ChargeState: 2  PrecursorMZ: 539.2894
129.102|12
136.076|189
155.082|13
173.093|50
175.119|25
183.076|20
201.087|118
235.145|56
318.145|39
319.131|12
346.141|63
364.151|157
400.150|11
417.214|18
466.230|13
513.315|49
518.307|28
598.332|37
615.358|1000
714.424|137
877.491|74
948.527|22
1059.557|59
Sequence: EAYVPSKQR (prob. 0.99)
Mods: none; Chemical formula: C47H76N14O15; Bonds covered: 6 of 8; Source protein: Coronin-1B (CORO1B, Q9BR76); Position in protein: 394-402; Taxon: Homo sapiens; Order not shown by the fragments: S6-Q8
Peak assignments:
- imm(Y), 136.076
- a2, 173.093
- y1, 175.119
- b2-H2O, 183.076
- b2, 201.087
- b3-H2O, 346.141
- b3, 364.151
- y4, 518.307
- y5-NH3, 598.332
- y5, 615.358
- y6, 714.424
- y7, 877.491
- y8, 948.527

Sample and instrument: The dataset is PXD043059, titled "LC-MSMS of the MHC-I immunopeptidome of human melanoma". Taxonomy: Homo sapiens. Which protease was used? None; the peptides were measured undigested. Spectrometer: orbitrap.